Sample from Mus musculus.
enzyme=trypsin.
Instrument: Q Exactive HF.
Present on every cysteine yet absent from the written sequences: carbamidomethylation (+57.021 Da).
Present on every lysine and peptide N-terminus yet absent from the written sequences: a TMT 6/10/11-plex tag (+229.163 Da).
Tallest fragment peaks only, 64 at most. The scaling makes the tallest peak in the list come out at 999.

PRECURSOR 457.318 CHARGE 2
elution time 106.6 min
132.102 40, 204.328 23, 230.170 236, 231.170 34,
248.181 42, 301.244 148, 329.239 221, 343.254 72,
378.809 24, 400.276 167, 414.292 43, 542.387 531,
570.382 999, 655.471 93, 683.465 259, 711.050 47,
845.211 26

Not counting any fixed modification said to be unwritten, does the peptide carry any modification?
No modifications to list.

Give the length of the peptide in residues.
Its length is 7 residues.

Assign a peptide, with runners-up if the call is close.
VAGLLVL
Match confidence: 0.98

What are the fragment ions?
y1 = 132.102; whole tag = 230.170; y2 = 231.170; a1 = 301.244; b1 = 329.239; b2 = 400.276; a4 = 542.387; b4 = 570.382; a5 = 655.471; b5 = 683.465

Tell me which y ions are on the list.
y1 and y2.

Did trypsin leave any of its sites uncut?
None present.

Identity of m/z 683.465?
That's b5 at m/z 683.465, in other words the first 5 residues (VAGLL), charge 1+.